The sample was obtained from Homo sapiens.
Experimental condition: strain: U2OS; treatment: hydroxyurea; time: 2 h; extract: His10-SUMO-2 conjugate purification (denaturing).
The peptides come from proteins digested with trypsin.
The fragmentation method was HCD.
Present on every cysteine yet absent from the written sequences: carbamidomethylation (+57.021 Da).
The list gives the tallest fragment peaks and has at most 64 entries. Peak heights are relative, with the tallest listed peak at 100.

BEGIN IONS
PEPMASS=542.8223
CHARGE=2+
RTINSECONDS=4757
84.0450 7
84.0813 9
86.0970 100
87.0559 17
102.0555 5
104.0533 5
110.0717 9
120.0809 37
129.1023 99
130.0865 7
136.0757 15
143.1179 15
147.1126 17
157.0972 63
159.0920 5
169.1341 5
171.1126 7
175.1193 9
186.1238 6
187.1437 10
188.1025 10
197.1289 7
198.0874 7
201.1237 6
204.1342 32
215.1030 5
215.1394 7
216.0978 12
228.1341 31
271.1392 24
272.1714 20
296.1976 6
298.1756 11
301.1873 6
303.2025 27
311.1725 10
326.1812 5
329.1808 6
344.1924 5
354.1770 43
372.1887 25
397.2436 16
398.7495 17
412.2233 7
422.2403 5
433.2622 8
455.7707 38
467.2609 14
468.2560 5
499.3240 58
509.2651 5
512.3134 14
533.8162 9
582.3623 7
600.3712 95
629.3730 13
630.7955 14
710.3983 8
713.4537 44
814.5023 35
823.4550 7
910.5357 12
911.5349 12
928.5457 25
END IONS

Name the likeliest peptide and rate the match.
[Carbamyl]-LNTITPVVGK - 99%

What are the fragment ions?
| m/z | ion |
|---|---|
| 84.08 | imm. K-17 |
| 86.10 | imm. L/I |
| 87.06 | imm. N |
| 129.10 | a1 |
| 130.09 | y1-17 |
| 147.11 | y1 |
| 157.10 | b1 |
| 169.13 | internal-PV-28 |
| 186.12 | y2-18 |
| 187.14 | internal-TI-28 |
| 188.10 | internal-NT-28 |
| 197.13 | internal-PV |
| 198.09 | internal-NT-18 |
| 204.13 | y2 |
| 215.14 | internal-TI |
| 216.10 | internal-NT |
| 271.14 | b2 |
| 296.20 | internal-PVV |
| 298.18 | internal-TPV |
| 303.20 | y3 |
| 311.17 | internal-NTI-18 |
| 329.18 | internal-NTI |
| 344.19 | a3 |
| 354.18 | b3-18 |
| 372.19 | b3 |
| 397.24 | internal-TPVV |
| 398.75 | y8-18^2 |
| 455.77 | y9-18^2 |
| 467.26 | b4-18 |
| 499.32 | y5 |
| 533.82 | p-18^2 |
| 582.36 | y6-18 |
| 600.37 | y6 |
| 713.45 | y7 |
| 814.50 | y8 |
| 910.54 | y9-18 |
| 911.53 | y9-18 isotope |
| 928.55 | y9 |

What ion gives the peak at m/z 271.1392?
That peak, m/z 271.1392, is b2: the first 2 residues (LN), charge 1+.

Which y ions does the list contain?
y1, y2, y3, y5, y6, y7, y8 and y9.

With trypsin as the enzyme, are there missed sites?
Missed sites: 0.